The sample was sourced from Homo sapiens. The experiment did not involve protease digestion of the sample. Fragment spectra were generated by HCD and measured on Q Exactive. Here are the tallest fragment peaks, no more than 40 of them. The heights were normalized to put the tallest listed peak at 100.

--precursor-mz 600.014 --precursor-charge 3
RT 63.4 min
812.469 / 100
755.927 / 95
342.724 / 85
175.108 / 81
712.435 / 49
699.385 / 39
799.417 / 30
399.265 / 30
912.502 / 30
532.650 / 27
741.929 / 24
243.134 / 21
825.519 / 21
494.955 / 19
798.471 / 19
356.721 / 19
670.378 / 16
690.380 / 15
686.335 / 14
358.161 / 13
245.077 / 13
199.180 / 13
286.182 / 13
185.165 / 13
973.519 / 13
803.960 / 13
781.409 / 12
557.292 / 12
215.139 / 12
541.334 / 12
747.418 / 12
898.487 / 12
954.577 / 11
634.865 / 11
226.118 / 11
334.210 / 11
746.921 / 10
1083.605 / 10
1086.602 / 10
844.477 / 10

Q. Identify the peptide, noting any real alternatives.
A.
1) DKKNIILEEGKEILVG 0.99

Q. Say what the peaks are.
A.
| m/z | ion |
|---|---|
| 175.108 | y2 |
| 215.139 | LE-CO internal |
| 226.118 | b2-H2O |
| 243.134 | LE internal |
| 356.721 | b6^2 |
| 634.865 | b11^2 |
| 690.380 | b12-H2O^2 |
| 699.385 | b12^2 |
| 712.435 | b6 |
| 746.921 | b13-H2O^2 |
| 747.418 | b13-NH3^2 |
| 755.927 | b13^2 |
| 803.960 | b14-NH3^2 |
| 812.469 | b14^2 |
| 825.519 | b7 |
| 844.477 | y8 |
| 973.519 | y9 |
| 1083.605 | b9 |
| 1086.602 | y10 |

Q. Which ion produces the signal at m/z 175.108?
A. m/z 175.108: y2, the last 2 residues (VG), charge 1+.